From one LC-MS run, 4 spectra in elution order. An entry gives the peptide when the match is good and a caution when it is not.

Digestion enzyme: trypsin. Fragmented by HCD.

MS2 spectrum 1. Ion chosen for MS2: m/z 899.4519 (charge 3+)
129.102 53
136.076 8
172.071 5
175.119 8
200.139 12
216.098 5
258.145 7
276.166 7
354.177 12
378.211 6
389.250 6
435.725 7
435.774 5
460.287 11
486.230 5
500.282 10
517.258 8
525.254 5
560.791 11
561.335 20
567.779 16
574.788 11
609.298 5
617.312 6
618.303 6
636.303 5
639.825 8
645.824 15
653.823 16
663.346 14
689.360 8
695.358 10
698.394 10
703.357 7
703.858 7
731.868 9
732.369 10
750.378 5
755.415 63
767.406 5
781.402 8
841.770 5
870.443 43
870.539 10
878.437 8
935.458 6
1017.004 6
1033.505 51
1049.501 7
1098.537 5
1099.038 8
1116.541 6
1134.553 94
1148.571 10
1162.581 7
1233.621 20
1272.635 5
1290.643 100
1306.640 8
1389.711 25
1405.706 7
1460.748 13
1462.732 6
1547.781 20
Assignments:
- y1 +R, 175.119
- y2 +T, 276.166
- y3 +L, 389.250
- y4 +A, 460.287
- y5 +T, 561.335
- y6 +H, 698.394
- y7 +G, 755.415
- y7++, 378.211
- y8 +D, 870.443
- y8++, 435.725
- y9 +Y, 1033.505
- y9++, 517.258
- y10 +T, 1134.553
- y10++, 567.779
- y11 +V, 1233.621
- y11++, 617.312
- y12 +G, 1290.643
- y12++, 645.824
- y13 +V, 1389.711
- y13++, 695.358
- y14 +A, 1460.748
- y15 +S, 1547.781
- y20++, 1017.004
- y21++ +Y, 1098.537
- y22++ +K, 1162.581
- y24+++ +AK, 841.770
- b5, 500.282
- b6 +Y, 663.346
- b7 +S, 750.378
- b8 +Q, 878.437
- b9 +G, 935.458
- b10 +N, 1049.501
- b10++, 525.254
- b11 +V, 1148.571
- b11++, 574.788
- b12++ +S, 618.303
- b13 +A, 1306.640
- b13++, 653.823
- b14 +V, 1405.706
- b14++, 703.357
- b15 +G, 1462.732
- b15++, 731.868
- b16++ +V, 781.402
- y10-H2O, 1116.541
- y12-H2O, 1272.635
- b4-H2O, 354.177
- b7-H2O, 732.369
- b12-H2O++, 609.298
- a3, 216.098
- GN internal, 172.071
- AK internal, 200.139
- VSA internal, 258.145
- imm. Y, 136.076
- b14++ isotope, 703.858
- y21++ isotope, 1099.038
Best candidate: GDAKKYSQGNVSAVGVTYDGHTALTR with an M+1 precursor
Reliability: 0.99
Formula: C115H183N35O40; Intensity explained: 88%; Cleavages seen: 23 of 25; Order taken from the database: G1-D2, A3-K4

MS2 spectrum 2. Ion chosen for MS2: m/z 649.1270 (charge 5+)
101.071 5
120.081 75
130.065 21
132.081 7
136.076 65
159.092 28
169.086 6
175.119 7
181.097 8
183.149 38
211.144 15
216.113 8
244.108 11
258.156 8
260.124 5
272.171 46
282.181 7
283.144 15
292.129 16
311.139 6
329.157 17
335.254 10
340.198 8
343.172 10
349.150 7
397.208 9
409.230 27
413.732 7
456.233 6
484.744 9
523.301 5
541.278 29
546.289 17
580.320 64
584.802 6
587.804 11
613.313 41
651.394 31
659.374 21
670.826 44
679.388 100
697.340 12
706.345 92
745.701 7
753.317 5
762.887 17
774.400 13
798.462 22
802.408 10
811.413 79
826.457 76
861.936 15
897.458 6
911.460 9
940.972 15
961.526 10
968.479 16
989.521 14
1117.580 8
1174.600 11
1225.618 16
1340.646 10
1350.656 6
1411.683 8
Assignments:
- y1 +R, 175.119
- y2 +P, 272.171
- y3 +H, 409.230
- y4 +H, 546.289
- y5 +I, 659.374
- y6 +D, 774.400
- y7 +H, 911.460
- y7++, 456.233
- y8 +G, 968.479
- y8++, 484.744
- y10++ +SL, 584.802
- y11 +G, 1225.618
- y11++, 613.313
- y12 +N[Deamidated], 1340.646
- y12++, 670.826
- y13 +A, 1411.683
- y13++, 706.345
- y14++ +I, 762.887
- y15++ +P, 811.413
- y16++ +T, 861.936
- y17++ +A, 897.458
- y18++ +S, 940.972
- b2 +RT, 258.156
- b5 +PPA, 523.301
- b6 +G, 580.320
- b7 +V, 679.388
- b7++, 340.198
- b8 +F, 826.457
- b8++, 413.732
- b9 +Y, 989.521
- b10 +Q, 1117.580
- b11 +G, 1174.600
- b11++, 587.804
- y13-H2O++, 697.340
- y15-H2O++, 802.408
- y25-H2O++, 1350.656
- a7, 651.394
- a8, 798.462
- a9, 961.526
- PI-CO internal, 183.149
- PI internal, 211.144
- GW-CO internal, 216.113
- GW internal, 244.108
- SAT internal, 260.124
- PIA internal, 282.181
- FY-CO internal, 283.144
- YQ internal, 292.129
- FY internal, 311.139
- YQG internal, 349.150
- PIAN[Deamidated] internal, 397.208
- imm. Q, 101.071
- imm. F, 120.081
- imm. Y, 136.076
- imm. W, 159.092
Best candidate: RTPPAGVFYQGWSATPIAN[Deamidated]GSLGHDIHHPR with an M+1 precursor
Reliability: 0.90
Formula: C146H214N44O41; Intensity explained: 91%; Cleavages seen: 25 of 29; Order taken from the database: R1-T2, P3-A5, S21-L22

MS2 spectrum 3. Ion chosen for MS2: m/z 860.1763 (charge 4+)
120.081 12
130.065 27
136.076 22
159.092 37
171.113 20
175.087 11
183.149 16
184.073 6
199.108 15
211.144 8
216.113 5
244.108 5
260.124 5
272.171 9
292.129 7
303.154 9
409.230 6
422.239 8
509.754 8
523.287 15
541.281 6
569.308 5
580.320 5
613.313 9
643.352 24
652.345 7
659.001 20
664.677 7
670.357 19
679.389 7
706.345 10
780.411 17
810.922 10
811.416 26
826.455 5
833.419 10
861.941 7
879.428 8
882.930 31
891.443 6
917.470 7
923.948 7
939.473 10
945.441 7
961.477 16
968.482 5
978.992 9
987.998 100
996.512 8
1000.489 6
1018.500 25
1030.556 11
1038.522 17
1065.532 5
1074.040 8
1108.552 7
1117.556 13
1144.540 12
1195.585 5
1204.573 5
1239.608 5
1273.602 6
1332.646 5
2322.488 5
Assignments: no ion series assigned
Best candidate: unidentified

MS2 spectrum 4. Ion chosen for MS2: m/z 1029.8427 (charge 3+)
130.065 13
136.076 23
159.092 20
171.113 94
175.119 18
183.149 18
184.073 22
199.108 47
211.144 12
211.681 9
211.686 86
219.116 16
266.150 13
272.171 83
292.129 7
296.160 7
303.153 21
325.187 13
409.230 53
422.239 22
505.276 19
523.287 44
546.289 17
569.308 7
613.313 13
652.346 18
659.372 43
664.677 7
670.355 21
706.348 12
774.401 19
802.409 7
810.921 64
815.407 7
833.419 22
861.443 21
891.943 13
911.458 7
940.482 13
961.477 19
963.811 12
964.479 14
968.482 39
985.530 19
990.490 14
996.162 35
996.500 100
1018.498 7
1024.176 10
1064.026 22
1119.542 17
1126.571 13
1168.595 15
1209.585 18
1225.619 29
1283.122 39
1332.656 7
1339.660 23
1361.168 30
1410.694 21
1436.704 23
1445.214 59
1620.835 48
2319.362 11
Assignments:
- y1 +R, 175.119
- y2 +P, 272.171
- y3 +H, 409.230
- y4 +H, 546.289
- y5 +I, 659.372
- y6 +D, 774.401
- y7 +H, 911.458
- y8 +G, 968.482
- y10 +SL, 1168.595
- y11 +G, 1225.619
- y11++, 613.313
- y12 +N, 1339.660
- y13 +A, 1410.694
- y15 +PI, 1620.835
- y15++, 810.921
- y16++ +T, 861.443
- y18++ +SA, 940.482
- y20++ +GW[Trp->Kynurenin], 1064.026
- y22++ +YQ, 1209.585
- y23++ +F, 1283.122
- y24++ +V, 1332.656
- y25++ +G, 1361.168
- y27++ +PA, 1445.214
- y27+++, 963.811
- y28+++ +P, 996.162
- b2 +TP, 199.108
- b3 +P, 296.160
- b6 +AGV, 523.287
- b7 +F, 670.355
- b8 +Y, 833.419
- b9 +Q, 961.477
- b10 +G, 1018.498
- y15-NH3++, 802.409
- y21-NH3++, 1119.542
- y27-NH3++, 1436.704
- b6-H2O, 505.276
- b7-H2O, 652.346
- b8-H2O, 815.407
- a2, 171.113
- precursor-NH3+++, 1024.176
- PI-CO internal, 183.149
- PI internal, 211.144
- PPA internal, 266.150
- YQ internal, 292.129
- PAGV internal, 325.187
- PPAGV internal, 422.239
- PPAGVF internal, 569.308
- imm. Y, 136.076
- imm. W, 159.092
- y28+++ isotope, 996.500
Best candidate: TPPAGVFYQGW[Trp->Kynurenin]SATPIANGSLGHDIHHPR
Reliability: 0.90
Formula: C139H203N41O40; Intensity explained: 83%; Cleavages seen: 25 of 28; Order taken from the database: S12-A13, P15-I16, S20-L21